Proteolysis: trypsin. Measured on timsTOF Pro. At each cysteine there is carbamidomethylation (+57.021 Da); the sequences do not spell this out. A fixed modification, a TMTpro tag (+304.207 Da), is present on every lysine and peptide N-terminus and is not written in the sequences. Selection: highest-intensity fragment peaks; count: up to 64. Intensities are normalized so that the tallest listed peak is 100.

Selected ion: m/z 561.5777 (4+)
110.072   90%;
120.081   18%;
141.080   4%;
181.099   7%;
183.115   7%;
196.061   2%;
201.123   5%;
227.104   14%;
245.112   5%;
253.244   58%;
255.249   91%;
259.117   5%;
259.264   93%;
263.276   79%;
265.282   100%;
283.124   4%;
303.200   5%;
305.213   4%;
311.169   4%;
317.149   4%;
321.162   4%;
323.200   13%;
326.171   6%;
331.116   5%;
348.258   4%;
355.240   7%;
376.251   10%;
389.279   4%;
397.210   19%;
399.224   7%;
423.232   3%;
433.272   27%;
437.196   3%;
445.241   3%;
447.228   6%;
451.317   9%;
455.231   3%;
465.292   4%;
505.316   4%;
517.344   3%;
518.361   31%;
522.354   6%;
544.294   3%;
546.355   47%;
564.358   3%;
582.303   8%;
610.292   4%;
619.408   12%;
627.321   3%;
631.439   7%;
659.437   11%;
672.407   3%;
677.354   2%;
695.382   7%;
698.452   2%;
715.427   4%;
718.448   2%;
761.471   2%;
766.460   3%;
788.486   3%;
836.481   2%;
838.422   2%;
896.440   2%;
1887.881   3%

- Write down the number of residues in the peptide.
  Number of residues: 15.

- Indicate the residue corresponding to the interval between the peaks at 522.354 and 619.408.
  Delta = 97.054; match: proline (P) (residue mass 97.053).

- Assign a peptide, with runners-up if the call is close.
  AGLLEPEVFHLNPAK 0.99

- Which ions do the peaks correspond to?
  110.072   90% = imm H;
120.081   18% = imm F;
141.080   4% = unknown;
181.099   7% = unknown;
183.115   7% = unknown;
196.061   2% = unknown;
201.123   5% = unknown;
227.104   14% = unknown;
245.112   5% = unknown;
253.244   58% = unknown;
255.249   91% = unknown;
259.117   5% = unknown;
259.264   93% = unknown;
263.276   79% = unknown;
265.282   100% = unknown;
283.124   4% = unknown;
303.200   5% = unknown;
305.213   4% = cleaved tag;
311.169   4% = unknown;
317.149   4% = unknown;
321.162   4% = unknown;
323.200   13% = unknown;
326.171   6% = internal PEV;
331.116   5% = unknown;
348.258   4% = a1;
355.240   7% = unknown;
376.251   10% = b1;
389.279   4% = unknown;
397.210   19% = unknown;
399.224   7% = unknown;
423.232   3% = unknown;
433.272   27% = b2;
437.196   3% = unknown;
445.241   3% = unknown;
447.228   6% = unknown;
451.317   9% = y1;
455.231   3% = unknown;
465.292   4% = unknown;
505.316   4% = unknown;
517.344   3% = unknown;
518.361   31% = a3;
522.354   6% = y2;
544.294   3% = unknown;
546.355   47% = b3;
564.358   3% = unknown;
582.303   8% = unknown;
610.292   4% = internal PEVFH;
619.408   12% = y3;
627.321   3% = unknown;
631.439   7% = unknown;
659.437   11% = b4;
672.407   3% = unknown;
677.354   2% = unknown;
695.382   7% = unknown;
698.452   2% = unknown;
715.427   4% = unknown;
718.448   2% = unknown;
761.471   2% = unknown;
766.460   3% = unknown;
788.486   3% = b5;
836.481   2% = unknown;
838.422   2% = unknown;
896.440   2% = unknown;
1887.881   3% = unknown

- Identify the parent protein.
  Carnitine O-palmitoyltransferase 2, mitochondrial (Cpt2, G3GTN3), residues 169 to 183.